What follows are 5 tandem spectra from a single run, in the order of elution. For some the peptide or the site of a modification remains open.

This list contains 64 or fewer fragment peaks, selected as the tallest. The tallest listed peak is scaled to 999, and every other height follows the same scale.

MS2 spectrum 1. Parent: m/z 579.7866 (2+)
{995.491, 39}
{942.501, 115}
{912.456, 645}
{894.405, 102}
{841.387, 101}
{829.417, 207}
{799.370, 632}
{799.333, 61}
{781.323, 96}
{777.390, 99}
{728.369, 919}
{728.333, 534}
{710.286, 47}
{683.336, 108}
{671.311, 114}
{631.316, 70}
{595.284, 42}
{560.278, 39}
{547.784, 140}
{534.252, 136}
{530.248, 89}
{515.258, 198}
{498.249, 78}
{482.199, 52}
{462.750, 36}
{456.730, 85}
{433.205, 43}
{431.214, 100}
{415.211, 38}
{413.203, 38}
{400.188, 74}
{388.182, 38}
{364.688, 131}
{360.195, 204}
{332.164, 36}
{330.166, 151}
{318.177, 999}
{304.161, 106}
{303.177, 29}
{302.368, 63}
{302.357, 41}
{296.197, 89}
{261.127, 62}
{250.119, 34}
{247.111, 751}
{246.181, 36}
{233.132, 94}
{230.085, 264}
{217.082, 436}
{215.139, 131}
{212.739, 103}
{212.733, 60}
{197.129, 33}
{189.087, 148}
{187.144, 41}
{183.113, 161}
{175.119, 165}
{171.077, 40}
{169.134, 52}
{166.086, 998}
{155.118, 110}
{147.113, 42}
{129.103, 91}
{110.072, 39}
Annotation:
175.119	y1 +R
318.177	y2 +E(+14.02)
433.205	y3 +D
534.252	y4 +T
671.311	y5 +H
728.333	y6 +G
799.370	y7 +A
400.188	y7^2
912.456	y8 +I
456.730	y8^2
530.248	y9^2 +M(+15.99)
247.111	b2 +VM(+15.99)
360.195	b3 +I
841.387	b8
995.491	y9-64
498.249	y9-64^2
183.113	b2-64
296.197	b3-64
777.390	b8-64
547.784	precursor-64^2
189.087	internal TD-28
217.082	internal TD
233.132	internal M(+15.99)I-28
261.127	internal M(+15.99)I
332.164	internal M(+15.99)IA
110.072	imm H
Putative peptide: VM(+15.99)IAGHTDE(+14.02)R
Confidence: fairly confident, 90%
Next best: none
From protein: Peptidoglycan-associated lipoprotein (pal, P26493)

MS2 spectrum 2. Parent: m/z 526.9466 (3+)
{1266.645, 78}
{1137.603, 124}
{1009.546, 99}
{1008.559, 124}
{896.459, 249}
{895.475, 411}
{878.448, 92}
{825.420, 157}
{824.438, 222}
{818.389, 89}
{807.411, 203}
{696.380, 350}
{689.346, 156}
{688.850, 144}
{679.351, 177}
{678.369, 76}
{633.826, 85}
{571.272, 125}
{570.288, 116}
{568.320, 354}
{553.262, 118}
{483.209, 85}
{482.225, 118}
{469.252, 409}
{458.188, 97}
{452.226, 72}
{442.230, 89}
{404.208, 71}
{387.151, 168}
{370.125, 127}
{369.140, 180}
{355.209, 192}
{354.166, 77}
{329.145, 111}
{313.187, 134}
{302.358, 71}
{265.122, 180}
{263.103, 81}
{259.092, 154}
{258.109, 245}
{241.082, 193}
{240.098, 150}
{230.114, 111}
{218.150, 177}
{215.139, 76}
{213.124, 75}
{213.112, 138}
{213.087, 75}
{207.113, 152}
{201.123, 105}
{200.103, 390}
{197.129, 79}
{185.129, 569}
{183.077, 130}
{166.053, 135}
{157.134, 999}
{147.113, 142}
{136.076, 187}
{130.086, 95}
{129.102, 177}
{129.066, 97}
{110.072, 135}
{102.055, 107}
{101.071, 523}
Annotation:
147.113	y1 +K
218.150	y2 +A
355.209	y3 +H
469.252	y4 +N
568.320	y5 +V
696.380	y6 +Q
824.438	y7 +Q
895.475	y8 +A
1008.559	y9 +I
1137.603	y10 +Q(+0.98)
1266.645	y11 +E
633.826	y11^2
185.129	b2 +LA
313.187	b3 +Q
442.230	b4 +E
571.272	b5 +Q(+0.98)
129.102	y1-18
130.086	y1-17
201.123	y2-17
452.226	y4-17
679.351	y6-17
807.411	y7-17
404.208	y7-17^2
878.448	y8-17
688.850	y12-18^2
689.346	y12-17^2
553.262	b5-18
157.134	a2
200.103	internal AQ
230.114	internal QE-28
240.098	internal QE-18
241.082	internal EQ(+0.98)-18
258.109	internal QE
259.092	internal EQ(+0.98)
329.145	internal AQE
369.140	internal QEQ(+0.98)-18
387.151	internal QEQ(+0.98)
458.188	internal AQEQ(+0.98)
101.071	imm Q
102.055	imm E
110.072	imm H
Putative peptide: LAQEQ(+0.98)IAQQVNHAK
Confidence: fairly confident, 90%
Next best: LAQEQIAQ(+0.98)QVNHAK [doubtful, 5%]
From protein: ATP synthase subunit b (atpF, Q5ZR97)

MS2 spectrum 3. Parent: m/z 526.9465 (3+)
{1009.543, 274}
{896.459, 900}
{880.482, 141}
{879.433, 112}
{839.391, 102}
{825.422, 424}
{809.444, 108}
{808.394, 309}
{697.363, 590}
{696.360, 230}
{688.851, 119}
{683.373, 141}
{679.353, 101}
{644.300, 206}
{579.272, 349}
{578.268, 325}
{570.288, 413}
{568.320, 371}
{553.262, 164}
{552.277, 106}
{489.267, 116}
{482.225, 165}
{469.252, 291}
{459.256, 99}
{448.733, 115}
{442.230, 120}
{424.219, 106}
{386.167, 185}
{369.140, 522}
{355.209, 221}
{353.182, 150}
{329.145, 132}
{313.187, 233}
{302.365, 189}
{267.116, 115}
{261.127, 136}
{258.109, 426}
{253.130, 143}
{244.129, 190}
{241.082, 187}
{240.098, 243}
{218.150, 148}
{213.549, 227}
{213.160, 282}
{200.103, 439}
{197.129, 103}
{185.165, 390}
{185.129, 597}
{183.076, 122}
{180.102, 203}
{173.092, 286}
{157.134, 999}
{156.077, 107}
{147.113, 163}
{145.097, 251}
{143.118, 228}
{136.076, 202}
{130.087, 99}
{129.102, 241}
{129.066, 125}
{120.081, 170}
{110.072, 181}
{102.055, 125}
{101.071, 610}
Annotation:
147.113	y1 +K
218.150	y2 +A
355.209	y3 +H
469.252	y4 +N
568.320	y5 +V
697.363	y6 +Q(+0.98)
825.422	y7 +Q
896.459	y8 +A
448.733	y8^2
1009.543	y9 +I
185.129	b2 +LA
313.187	b3 +Q
442.230	b4 +E
570.288	b5 +Q
683.373	b6 +I
129.102	y1-18
130.087	y1-17
808.394	y7-17
879.433	y8-17
688.851	y12-18^2
424.219	b4-18
552.277	b5-18
553.262	b5-17
157.134	a2
200.103	internal AQ
240.098	internal QE-18
258.109	internal QE
329.145	internal AQE
386.167	internal QEQ
101.071	imm Q
102.055	imm E
110.072	imm H
Putative peptide: LAQEQIAQQ(+0.98)VNHAK
Confidence: confident, 99%
Next best: none
From protein: ATP synthase subunit b (atpF, Q5ZR97)

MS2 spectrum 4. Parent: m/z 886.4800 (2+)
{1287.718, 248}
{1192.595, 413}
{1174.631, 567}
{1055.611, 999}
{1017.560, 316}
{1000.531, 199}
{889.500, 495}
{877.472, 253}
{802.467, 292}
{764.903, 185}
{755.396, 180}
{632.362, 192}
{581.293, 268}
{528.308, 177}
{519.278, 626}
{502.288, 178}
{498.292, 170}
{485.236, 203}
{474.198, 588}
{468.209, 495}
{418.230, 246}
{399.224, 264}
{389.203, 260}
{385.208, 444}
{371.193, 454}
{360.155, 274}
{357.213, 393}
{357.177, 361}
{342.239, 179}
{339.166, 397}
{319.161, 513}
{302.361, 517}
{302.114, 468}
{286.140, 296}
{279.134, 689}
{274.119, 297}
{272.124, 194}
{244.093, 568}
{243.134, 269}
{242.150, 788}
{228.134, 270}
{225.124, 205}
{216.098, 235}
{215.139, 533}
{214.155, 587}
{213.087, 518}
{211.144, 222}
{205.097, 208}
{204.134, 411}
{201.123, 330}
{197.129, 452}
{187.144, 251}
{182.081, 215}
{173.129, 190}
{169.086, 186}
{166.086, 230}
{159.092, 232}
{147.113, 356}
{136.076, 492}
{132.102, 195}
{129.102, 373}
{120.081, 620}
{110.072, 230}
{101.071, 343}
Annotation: nothing assigned
Putative peptide: unassigned

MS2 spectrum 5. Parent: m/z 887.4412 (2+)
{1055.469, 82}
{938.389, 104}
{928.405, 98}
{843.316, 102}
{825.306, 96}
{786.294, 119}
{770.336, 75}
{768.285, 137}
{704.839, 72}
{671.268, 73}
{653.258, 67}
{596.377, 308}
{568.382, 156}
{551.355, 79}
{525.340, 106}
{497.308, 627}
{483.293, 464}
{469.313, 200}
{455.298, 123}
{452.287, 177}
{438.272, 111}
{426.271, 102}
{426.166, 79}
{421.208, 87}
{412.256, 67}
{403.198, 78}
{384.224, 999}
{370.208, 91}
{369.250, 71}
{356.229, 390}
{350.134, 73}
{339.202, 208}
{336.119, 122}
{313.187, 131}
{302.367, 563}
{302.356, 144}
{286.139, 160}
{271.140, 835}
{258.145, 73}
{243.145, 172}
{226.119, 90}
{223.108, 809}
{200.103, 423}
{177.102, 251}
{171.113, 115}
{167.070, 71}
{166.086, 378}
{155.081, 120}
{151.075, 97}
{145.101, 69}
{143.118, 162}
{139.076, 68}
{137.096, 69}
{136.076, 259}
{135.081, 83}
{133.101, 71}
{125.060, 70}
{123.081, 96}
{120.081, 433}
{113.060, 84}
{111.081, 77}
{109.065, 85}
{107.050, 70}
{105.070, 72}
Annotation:
166.086	y1 +F
223.108	y2 +G
200.103	b3 +GAA
271.140	b4 +A
384.224	b5 +I
497.308	b6 +L
596.377	b7 +V
243.145	a4
356.229	a5
469.313	a6
568.382	a7
143.118	internal GI-28
171.113	internal GI
258.145	internal VGT
286.139	internal DGI
336.119	internal YDG
350.134	internal SDF
369.250	internal AAIL
426.166	internal DFY
120.081	imm F
136.076	imm Y
Putative peptide: GAAAILVGTSDFYDGIGF
Confidence: fairly confident, 90%
Next best: none
From protein: Major outer membrane protein (lpg2961, Q5ZRC1)

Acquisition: Source organism: Legionella pneumophila. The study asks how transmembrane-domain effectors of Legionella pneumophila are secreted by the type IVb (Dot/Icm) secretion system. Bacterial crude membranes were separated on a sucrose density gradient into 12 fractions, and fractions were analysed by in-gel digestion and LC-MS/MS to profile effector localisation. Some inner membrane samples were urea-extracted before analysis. Proteins were subjected to digestion with trypsin. The fragmentation method was HCD, and the measurements were made on Q Exactive.